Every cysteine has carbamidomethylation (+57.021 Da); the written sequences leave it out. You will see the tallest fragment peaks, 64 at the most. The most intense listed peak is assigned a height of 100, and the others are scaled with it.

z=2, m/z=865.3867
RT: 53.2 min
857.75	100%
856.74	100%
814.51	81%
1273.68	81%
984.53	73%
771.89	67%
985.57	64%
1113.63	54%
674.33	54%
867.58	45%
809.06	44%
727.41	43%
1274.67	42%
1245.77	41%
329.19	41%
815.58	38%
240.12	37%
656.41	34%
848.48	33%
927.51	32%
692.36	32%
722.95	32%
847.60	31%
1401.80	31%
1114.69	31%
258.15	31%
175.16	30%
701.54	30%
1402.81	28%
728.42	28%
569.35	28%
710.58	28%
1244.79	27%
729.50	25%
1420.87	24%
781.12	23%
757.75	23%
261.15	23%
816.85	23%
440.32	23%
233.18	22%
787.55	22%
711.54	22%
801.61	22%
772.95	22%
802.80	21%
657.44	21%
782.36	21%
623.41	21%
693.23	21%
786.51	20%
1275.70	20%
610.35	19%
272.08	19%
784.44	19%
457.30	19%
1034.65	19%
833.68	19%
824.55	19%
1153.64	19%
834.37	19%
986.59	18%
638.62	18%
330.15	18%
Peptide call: GSLAQCEGLSASSFCR [0.99]
Mods: only the fixed ones
Calculated mass: 1728.7560 Da
Precursor mass error: +1.7 ppm
Bond coverage: 11 of 15
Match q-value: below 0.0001
Residues the ladder does not order: G1-L3, S13-C15
Assigned peaks:
y1	175.16
b3	258.15
b4	329.19
b5-17	440.32
b5	457.30
y4	569.35
y5	656.41
y12^2+	701.54
y6	727.41
y14-18^2+	784.44
b8-17	786.51
y7	814.51
y7 isotope	815.58
precursor-18^2+	856.74
y8	927.51
y9	984.53
y10	1113.63
y10 isotope	1114.69
y11	1273.68
y11 isotope	1274.67
y12	1401.80
y12 isotope	1402.81

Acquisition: The biological material was derived from Toxoplasma gondii. Proteins were digested with trypsin. The measurements were made on Orbitrap Eclipse. Fragment m/z values are accurate only to about 0.5.